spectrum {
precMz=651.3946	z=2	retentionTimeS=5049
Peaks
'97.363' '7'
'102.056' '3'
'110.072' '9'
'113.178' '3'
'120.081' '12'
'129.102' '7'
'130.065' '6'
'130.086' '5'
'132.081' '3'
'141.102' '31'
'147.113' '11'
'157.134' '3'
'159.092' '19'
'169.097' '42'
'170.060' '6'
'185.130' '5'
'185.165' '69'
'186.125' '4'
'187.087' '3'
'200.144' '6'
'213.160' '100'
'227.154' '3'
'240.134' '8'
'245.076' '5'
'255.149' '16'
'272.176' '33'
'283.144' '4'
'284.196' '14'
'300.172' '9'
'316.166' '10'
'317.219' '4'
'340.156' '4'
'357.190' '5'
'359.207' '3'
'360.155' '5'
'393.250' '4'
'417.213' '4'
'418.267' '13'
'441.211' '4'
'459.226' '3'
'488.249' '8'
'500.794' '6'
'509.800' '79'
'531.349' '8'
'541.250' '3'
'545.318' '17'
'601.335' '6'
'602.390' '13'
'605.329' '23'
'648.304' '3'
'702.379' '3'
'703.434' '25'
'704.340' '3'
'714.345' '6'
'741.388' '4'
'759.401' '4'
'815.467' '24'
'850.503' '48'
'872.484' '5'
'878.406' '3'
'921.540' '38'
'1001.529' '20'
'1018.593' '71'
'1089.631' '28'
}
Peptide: VLAPAFTAITGIK (confident, 99%)
Modifications: none
Chemical formula: C62H104N14O16
Calculated monoisotopic mass: 1300.7755 Da
Backbone bonds with an ion: 10 of 12
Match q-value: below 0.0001
Order taken from the database: V1-L2, G11-I12
Annotation: imm(F) at 120.081, y1-H2O at 129.102, y1-NH3 at 130.086, AP-CO internal at 141.102, y1 at 147.113, LA-CO internal at 157.134, AP internal at 169.097, LA internal at 185.130, a2 at 185.165, b2 at 213.160, APA internal at 240.134, b3 at 284.196, PAF internal at 316.166, y3 at 317.219, PAFT internal at 417.213, y4 at 418.267, PAFTA internal at 488.249, y10-H2O²⁺ at 500.794, y10²⁺ at 509.800, y5 at 531.349, y11²⁺ at 545.318, PAFTAI internal at 601.335, y6 at 602.390, y7 at 703.434, y8 at 850.503, y9 at 921.540, y10 at 1018.593, y11 at 1089.631

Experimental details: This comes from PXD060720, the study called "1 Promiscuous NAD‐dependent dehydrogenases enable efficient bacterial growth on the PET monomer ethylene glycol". The sample under study is from Paracoccus denitrificans SD1. Sample details: material: cells. Peptides were produced with trypsin as the protease. Tandem mass spectra were obtained on Orbitrap Exploris 480 by means of HCD fragmentation.